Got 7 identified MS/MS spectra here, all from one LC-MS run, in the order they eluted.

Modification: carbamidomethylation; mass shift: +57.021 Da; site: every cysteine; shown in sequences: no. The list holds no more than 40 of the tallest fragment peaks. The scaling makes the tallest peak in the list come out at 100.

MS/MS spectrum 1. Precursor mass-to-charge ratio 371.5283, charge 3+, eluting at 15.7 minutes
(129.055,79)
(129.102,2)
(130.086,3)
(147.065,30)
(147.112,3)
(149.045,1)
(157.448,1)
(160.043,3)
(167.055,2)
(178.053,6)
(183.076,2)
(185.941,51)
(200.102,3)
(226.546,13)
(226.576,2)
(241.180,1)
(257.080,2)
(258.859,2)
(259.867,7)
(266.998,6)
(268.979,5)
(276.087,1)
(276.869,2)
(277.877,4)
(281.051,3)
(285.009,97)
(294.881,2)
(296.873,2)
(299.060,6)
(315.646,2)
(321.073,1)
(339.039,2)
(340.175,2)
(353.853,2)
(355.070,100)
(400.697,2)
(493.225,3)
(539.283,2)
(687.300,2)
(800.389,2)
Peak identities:
147.112 → y1
493.225 → y5
315.646 → y6²⁺
687.300 → y7
800.389 → y8
400.697 → y8²⁺
200.102 → b2
129.102 → y1-H2O
130.086 → y1-NH3
183.076 → b2-NH3
Rank 1: AQILGHSDGSK [strong, 90%]
Elemental formula: C46H77N15O17
Cleavages seen: 6 of 10
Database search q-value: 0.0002
Protein match: Oligoendopeptidase, pepF/M3 family (SAMN02745226_01250, A0A1M7SUY4)
Protein's organism: Fervidobacterium gondwanense

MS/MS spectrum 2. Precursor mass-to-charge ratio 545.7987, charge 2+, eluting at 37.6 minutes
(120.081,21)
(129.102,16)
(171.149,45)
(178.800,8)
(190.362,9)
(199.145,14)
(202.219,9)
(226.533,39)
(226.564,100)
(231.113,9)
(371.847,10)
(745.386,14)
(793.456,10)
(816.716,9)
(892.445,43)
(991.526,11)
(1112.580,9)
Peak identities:
745.386 → y7
892.445 → y8
991.526 → y9
199.145 → b2
129.102 → y1-H2O
171.149 → a2
120.081 → imm F
Rank 1: VVFNNEAGLK [strong, 90%]
Elemental formula: C49H79N13O15
Cleavages seen: 3 of 9
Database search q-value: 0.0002
Protein match: Carbohydrate ABC transporter substrate-binding protein, CUT1 family (TC 3.A.1.1.-) (SAMN02745226_00453, A0A1M7S448)
Protein's organism: Fervidobacterium gondwanense

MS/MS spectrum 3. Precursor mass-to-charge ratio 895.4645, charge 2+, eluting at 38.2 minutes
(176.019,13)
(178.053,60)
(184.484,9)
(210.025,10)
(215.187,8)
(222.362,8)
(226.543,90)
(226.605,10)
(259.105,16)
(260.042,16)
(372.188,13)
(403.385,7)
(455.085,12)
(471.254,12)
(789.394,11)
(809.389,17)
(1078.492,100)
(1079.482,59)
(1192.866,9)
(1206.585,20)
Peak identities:
809.389 → y7
1078.492 → y10
1206.585 → y11
789.394 → y15²⁺
471.254 → b5
259.105 → internal SGN
372.188 → internal ISGN
Rank 1: VISGNLKPGDAFNNTSR [strong, 90%]
Elemental formula: C76H124N24O26
Cleavages seen: 5 of 16
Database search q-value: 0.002
Protein match: Elongation factor G (SAMN02745226_00200, A0A1M7RV98)
Protein's organism: Fervidobacterium gondwanense

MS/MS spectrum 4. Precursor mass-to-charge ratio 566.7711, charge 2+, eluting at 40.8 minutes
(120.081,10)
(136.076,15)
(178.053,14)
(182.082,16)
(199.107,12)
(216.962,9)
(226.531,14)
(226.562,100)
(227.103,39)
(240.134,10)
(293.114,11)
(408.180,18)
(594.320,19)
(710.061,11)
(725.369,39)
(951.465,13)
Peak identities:
182.082 → y1
408.180 → y3
594.320 → b6
725.369 → b7
951.465 → b9
293.114 → y2-H2O
240.134 → internal PAA
136.076 → imm Y
Rank 1: KPAAPEMPEY [strong, 90%]
Elemental formula: C51H77N11O16S
Cleavages seen: 3 of 9
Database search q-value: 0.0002
Protein match: Chaperonin GroEL (groEL, A0A1M7RV09)
Protein's organism: Fervidobacterium gondwanense

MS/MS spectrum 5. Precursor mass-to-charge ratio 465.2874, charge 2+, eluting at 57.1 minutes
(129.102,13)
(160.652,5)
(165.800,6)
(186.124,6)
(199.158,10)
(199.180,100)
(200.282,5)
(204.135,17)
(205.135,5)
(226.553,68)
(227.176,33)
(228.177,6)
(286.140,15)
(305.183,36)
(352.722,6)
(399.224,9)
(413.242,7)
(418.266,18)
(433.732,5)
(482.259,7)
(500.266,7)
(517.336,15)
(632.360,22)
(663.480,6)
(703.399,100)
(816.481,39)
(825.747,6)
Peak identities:
204.135 → y2
305.183 → y3
418.266 → y4
517.336 → y5
632.360 → y6
703.399 → y7
816.481 → y8
227.176 → b2
413.242 → b4
129.102 → y1-H2O
186.124 → y2-H2O
199.180 → a2
286.140 → internal ADV
399.224 → internal LADV
Rank 1: ILADVLTGK [very strong, 99%]
Elemental formula: C42H76N10O13
Cleavages seen: 7 of 8
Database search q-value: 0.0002
Protein match: Beta-glucosidase (SAMN02745226_00449, A0A1M7S474)
Protein's organism: Fervidobacterium gondwanense

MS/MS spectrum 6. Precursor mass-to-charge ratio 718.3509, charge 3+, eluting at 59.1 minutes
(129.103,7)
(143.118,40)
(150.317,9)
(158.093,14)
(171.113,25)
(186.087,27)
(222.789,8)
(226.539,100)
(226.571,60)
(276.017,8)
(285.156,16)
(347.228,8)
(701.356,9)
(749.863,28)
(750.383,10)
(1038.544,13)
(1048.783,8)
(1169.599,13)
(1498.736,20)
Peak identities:
347.228 → y3
1038.544 → y9
1169.599 → y10
1498.736 → y13
749.863 → y13²⁺
171.113 → b2
285.156 → b3
129.103 → y1-H2O
143.118 → a2
Rank 1: AVNAGQNPTMMDVYKDASLK [strong, 90%]
Elemental formula: C91H149N25O31S2
Cleavages seen: 6 of 19
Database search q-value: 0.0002
Protein match: Carbohydrate ABC transporter substrate-binding protein, CUT1 family (SAMN02745226_00049, A0A1M7RR52)
Protein's organism: Fervidobacterium gondwanense

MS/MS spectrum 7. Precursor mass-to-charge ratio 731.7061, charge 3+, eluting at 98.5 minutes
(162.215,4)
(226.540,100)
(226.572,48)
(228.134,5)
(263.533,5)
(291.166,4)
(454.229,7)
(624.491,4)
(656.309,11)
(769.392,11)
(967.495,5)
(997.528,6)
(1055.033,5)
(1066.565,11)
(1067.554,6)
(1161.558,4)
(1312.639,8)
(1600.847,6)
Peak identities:
291.166 → y3
454.229 → y4
656.309 → y6
769.392 → y7
967.495 → b10
1066.565 → b11
Rank 1: GTIGTIHATDVMNLIMAYSGK [strong, 90%]
Elemental formula: C95H157N25O30S2
Cleavages seen: 6 of 20
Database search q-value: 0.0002
Protein match: Probable 2,3-bisphosphoglycerate-independent phosphoglycerate mutase (apgM, A0A1M7T5P0)
Protein's organism: Fervidobacterium gondwanense

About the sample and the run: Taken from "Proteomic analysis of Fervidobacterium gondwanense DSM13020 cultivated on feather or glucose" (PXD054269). Sample organism: Fervidobacterium gondwanense DSM 13020. Sample conditions: strain: DSM 13020; genome: CP126501. The sample was digested using trypsin. Recorded on Orbitrap Exploris 480.